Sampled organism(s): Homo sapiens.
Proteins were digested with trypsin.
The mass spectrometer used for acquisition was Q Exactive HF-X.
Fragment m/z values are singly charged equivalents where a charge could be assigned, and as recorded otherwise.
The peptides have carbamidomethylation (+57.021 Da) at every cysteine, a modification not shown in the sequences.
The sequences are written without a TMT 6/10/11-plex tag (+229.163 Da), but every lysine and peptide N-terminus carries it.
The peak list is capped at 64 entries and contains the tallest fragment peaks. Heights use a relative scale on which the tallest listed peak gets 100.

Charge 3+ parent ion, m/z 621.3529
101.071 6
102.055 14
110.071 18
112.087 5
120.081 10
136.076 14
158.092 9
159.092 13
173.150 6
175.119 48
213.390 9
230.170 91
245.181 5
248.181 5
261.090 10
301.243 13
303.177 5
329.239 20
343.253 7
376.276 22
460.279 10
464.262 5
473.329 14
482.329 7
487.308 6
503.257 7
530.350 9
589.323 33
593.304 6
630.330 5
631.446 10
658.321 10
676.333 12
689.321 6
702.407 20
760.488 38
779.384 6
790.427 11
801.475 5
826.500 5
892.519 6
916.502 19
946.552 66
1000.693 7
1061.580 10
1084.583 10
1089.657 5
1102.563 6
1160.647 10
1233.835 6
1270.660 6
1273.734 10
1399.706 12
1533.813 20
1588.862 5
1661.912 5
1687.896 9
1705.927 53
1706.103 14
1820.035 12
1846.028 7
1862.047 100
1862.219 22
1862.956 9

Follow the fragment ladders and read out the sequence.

The precursor ion (m/z 621.3529, charge 3+) has a neutral mass of 1861.037 Da.

The y ions, taken from the C-terminus, build up from water plus a proton (19.018):
y1 175.119: +156.101 = R
y3 631.446: +456.327 = maybe K(+229.16) + V; order not shown
y4 760.488: +129.042 = E
y ion 946.552: +186.064 = maybe W, or A + D, or E + G; order not shown
y ion 1061.580: +115.028 = D
y ion 1160.647: +99.067 = V
y ion 1273.734: +113.087 = L/I
y ion 1533.813: +260.079 = maybe E + M; order not shown
Last y -> MH+ (whole peptide): 328.23 = V with the terminal +229.16

From the N-terminus, the b series, with one proton (1.007) as its origin:
b1 329.239: +328.232 = V with the terminal +229.16
b2 460.279: +131.040 = M
b3 589.323: +129.044 = E
b4 702.407: +113.084 = L/I
b5 801.475: +99.068 = V
b6 916.502: +115.027 = D
b ion 1102.563: +186.061 = maybe W, or A + D, or E + G; order not shown
b ion 1588.862: +486.299 = maybe E + K(+229.16); order not shown
The last b ion falls 255.17 short of MH+ minus water, which corresponds to maybe R + V; order not shown

Given the precursor mass, the b ion at 1588.862 and the y ion at 631.446 break bonds that are 357.26 apart: K(+229.16)
Given the precursor mass, the b ion at 1588.862 and the y ion at 175.119 break bonds that are 99.07 apart: V

That gives VMELVD[186.061]EKVR; these steps do not settle the rest. L is written for L/I.

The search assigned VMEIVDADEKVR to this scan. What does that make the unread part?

Gap 186.061 -> AD (186.064)
The peptide's calculated mass is 1861.038 Da.

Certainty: near certain
Fragment assignments: {"1862.05": "prec", "230.17": "tag ion", "946.55": "y6", "175.12": "y1", "760.49": "y4", "589.32": "b3", "702.41": "b4", "1533.81": "y11", "329.24": "b1", "916.50": "b6", "102.06": "imm(E)", "301.24": "a1", "460.28": "b2", "1061.58": "y7", "1160.65": "y8", "1273.73": "y9", "631.45": "y3", "158.09": "y1-NH3", "1102.56": "b8", "801.48": "b5", "1588.86": "b10", "112.09": "imm(R-NH3)"}